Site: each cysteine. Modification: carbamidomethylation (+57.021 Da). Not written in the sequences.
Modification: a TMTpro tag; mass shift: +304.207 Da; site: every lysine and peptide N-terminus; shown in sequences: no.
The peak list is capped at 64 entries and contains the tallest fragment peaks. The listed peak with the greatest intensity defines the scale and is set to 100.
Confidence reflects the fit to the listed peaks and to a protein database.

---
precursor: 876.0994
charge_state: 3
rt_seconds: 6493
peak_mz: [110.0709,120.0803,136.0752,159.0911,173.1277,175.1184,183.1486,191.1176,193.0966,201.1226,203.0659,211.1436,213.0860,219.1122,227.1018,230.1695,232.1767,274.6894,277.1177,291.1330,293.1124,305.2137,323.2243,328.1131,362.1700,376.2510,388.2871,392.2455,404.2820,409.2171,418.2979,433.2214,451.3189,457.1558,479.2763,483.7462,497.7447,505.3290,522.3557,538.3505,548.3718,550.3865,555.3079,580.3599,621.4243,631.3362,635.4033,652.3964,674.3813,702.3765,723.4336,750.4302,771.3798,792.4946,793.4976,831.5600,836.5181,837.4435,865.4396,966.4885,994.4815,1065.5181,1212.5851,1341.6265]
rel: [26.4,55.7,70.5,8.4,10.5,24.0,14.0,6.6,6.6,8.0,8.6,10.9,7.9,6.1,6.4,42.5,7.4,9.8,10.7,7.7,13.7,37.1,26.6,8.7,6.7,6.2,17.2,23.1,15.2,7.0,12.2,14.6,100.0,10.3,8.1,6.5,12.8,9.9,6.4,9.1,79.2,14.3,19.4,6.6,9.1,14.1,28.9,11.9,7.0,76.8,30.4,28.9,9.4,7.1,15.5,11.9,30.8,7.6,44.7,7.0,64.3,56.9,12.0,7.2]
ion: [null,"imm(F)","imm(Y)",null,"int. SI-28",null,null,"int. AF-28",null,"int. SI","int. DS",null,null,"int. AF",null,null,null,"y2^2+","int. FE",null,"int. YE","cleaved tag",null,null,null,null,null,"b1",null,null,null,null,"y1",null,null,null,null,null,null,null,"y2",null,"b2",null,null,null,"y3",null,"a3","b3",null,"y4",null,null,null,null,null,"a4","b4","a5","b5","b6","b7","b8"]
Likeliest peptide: SYFYEAFEGYDSIDSPK
Conf.: very high
Other possibilities: none
Modified residues: only the fixed ones
Formula: C110[13C]14H174N20[15N]4O38
Calculated mass: 2625.2772 Da
Error: -0.3 ppm
Matched intensity: 62%
Bonds covered: 12 of 16
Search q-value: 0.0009
Protein: 26S proteasome non-ATPase regulatory subunit 11 (Psmd11, Q8BG32)
Measured neutral mass: 2625.276 Da

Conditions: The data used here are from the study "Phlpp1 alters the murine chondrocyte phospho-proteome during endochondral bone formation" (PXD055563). Sample species: Mus musculus. Sample conditions: material: chondrocytes; extract: total protein (unenriched); fraction: 02. The protease here was trypsin. Instrument of acquisition: Orbitrap Fusion Lumos.